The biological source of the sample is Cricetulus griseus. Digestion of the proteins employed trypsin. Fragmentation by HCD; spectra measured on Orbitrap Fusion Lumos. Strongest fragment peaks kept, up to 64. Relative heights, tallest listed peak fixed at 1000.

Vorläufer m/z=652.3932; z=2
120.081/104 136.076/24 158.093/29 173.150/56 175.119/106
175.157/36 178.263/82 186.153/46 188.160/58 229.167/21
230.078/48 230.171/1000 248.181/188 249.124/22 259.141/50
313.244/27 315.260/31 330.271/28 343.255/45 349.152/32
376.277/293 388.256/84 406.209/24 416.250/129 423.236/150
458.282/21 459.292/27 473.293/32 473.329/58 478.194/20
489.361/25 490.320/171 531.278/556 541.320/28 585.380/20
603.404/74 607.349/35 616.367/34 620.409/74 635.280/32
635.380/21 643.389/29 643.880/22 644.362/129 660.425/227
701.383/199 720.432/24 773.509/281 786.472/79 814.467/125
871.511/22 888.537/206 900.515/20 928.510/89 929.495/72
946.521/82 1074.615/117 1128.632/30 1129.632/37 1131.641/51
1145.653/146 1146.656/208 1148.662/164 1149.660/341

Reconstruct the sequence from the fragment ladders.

With m/z 652.3932 and charge 2+, the precursor has a neutral mass of 1302.772 Da.

y ions in order from the C-terminus, measured from water plus a proton (19.018):
y1 376.277: +357.259 = K(+229.16)
y2 490.320: +114.043 = N
y3 603.404: +113.084 = L/I
y4 660.425: +57.021 = G
y5 773.509: +113.084 = L/I
y6 888.537: +115.028 = D
From the final y ion to the whole peptide (MH+): 415.24 = W with the terminal +229.16

Reading the b ions from the N-terminus, with a proton (1.007) as the start:
b1 416.250: +415.243 = W with the terminal +229.16
b2 531.278: +115.028 = D
b3 644.362: +113.084 = L/I
b4 701.383: +57.021 = G
b5 814.467: +113.084 = L/I
b6 928.510: +114.043 = N
(MH+ - H2O) less the final b ion: 357.26 = K(+229.16)

This spectrum was matched to (tmt)-WDLGLNK(tmt), which has a computed mass of 1302.770 Da. The mass differences alone cannot distinguish L from I.

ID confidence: 99%
Annotation:
- 230.171: tag ion
- 376.277: y1
- 388.256: a1
- 416.250: b1
- 473.293: y2-NH3
- 490.320: y2
- 531.278: b2
- 603.404: y3
- 616.367: a3
- 643.389: precursor-H2O 2+
- 643.880: precursor-NH3 2+
- 644.362: b3
- 660.425: y4
- 701.383: b4
- 773.509: y5
- 786.472: a5
- 814.467: b5
- 871.511: y6-NH3
- 888.537: y6
- 900.515: a6
- 928.510: b6